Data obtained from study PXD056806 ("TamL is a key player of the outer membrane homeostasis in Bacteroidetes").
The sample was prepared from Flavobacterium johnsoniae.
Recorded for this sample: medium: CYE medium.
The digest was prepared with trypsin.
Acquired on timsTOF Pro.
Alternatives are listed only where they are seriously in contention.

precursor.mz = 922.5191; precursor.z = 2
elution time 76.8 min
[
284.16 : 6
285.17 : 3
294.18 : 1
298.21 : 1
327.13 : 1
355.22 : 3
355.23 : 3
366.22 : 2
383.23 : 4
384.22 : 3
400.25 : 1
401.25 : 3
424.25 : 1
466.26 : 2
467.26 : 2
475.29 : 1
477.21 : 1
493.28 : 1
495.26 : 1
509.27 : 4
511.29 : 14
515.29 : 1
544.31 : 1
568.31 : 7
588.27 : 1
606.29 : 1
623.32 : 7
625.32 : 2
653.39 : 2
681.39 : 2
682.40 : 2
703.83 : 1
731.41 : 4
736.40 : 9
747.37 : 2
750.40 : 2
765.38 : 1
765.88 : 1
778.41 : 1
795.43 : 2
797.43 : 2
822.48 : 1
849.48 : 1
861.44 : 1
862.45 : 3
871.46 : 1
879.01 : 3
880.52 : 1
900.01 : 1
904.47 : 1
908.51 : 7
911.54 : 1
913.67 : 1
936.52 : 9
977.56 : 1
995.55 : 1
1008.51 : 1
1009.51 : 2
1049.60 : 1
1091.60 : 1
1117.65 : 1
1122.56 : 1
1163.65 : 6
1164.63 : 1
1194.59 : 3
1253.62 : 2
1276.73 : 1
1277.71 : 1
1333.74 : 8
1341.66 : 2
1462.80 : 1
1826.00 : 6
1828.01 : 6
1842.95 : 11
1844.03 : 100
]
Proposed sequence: SPVVQGINISLLNTNFK
Reliability: 99%
Runners-up: -
Modifications: none
Molecular formula: C83H138N22O25
Monoisotopic mass: 1843.0203 Da
Precursor error: +1.8 ppm
Explained intensity: 70%
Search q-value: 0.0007
Organism: Flavobacterium johnsoniae
Observed mass: 1843.024 Da
Cleavage: one end was not made by the enzyme
Labelled peaks: y2 (294.18), y4 (509.27), y5 (623.32), y6 (736.40), y7 (849.48), y8 (936.52), y9 (1049.60), y10 (1163.65), y11 (1276.73), y12 (1333.74), y13²⁺ (731.41), y16²⁺ (879.01), b3 (284.16), b4 (383.23), b5 (511.29), b6 (568.31), b7 (681.39), b8 (795.43), b9 (908.51), b10 (995.55), y5-NH3 (606.29), b5-H2O (493.28), b8-NH3 (778.41), b10-H2O (977.56), b11-NH3 (1091.60), a4 (355.23), p (1844.03), int. VVQG (384.22), int. NTNF (477.21)